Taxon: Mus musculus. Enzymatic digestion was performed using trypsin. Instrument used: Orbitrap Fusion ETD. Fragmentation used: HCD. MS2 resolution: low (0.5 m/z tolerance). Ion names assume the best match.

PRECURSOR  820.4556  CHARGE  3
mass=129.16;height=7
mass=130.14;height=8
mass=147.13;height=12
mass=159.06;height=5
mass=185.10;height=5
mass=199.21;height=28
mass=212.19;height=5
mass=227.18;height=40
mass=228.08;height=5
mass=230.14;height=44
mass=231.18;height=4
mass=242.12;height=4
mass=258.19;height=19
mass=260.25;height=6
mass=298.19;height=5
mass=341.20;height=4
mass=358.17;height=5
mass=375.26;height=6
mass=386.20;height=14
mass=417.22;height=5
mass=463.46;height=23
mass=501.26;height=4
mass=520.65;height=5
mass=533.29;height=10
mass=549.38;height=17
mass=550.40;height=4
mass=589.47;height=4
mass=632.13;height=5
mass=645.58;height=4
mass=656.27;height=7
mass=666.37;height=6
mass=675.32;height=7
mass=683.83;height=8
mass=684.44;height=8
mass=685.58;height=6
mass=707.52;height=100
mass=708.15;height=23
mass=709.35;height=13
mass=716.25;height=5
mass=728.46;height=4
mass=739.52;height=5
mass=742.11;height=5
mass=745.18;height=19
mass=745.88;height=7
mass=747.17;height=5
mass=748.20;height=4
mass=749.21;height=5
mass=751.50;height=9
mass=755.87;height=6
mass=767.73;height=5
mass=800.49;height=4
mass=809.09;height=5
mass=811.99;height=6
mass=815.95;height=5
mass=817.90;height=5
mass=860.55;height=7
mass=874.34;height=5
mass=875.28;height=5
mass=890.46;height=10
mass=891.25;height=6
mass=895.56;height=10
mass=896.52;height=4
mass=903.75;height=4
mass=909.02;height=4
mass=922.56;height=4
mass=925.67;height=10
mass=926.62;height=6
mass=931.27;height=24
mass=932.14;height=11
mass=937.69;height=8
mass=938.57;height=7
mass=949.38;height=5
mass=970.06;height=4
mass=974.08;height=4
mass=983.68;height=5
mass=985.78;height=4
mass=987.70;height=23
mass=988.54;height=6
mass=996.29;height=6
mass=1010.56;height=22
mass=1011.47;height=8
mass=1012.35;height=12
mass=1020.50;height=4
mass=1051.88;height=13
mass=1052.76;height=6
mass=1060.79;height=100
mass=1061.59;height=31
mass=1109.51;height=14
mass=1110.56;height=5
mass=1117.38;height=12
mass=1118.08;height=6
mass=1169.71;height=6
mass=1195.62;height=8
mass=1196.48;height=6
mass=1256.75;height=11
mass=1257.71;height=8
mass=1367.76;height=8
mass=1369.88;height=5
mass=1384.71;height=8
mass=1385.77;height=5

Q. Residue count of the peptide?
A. 21 residues in total.

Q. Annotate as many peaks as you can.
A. 147.13 y1 +K; 260.25 y2 +I; 386.20 y6²⁺; 925.67 y8 +GP; 463.46 y8²⁺; 1169.71 y10 +ED; 1369.88 y12 +TV; 742.11 y13²⁺ +L; 890.46 y15²⁺ +C(+57.02)H; 983.68 y16²⁺ +W; 1012.35 y17²⁺ +G; 1060.79 y18²⁺ +P; 707.52 y18³⁺; 1117.38 y19²⁺ +L; 745.18 y19³⁺; 227.18 b2 +LL; 987.70 b17²⁺; 199.21 a2; 159.06 imm. W; 926.62 y8 isotope

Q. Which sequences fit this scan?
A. LLLPGWC(+57.02)HLTVEDGPREILIK
Assignment confidence: secure

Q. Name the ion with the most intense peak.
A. m/z: 1060.79 | Ion: y18²⁺ | Description: the last 18 residues (PGWCHLTVEDGPREILIK), charge 2+

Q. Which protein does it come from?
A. Neurochondrin (Ncdn, Q9Z0E0), residues 463 to 483.

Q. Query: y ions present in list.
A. y1, y2, y6, y8, y10, y12, y13, y15, y16, y17, y18 and y19.

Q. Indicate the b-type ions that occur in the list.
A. b2 and b17.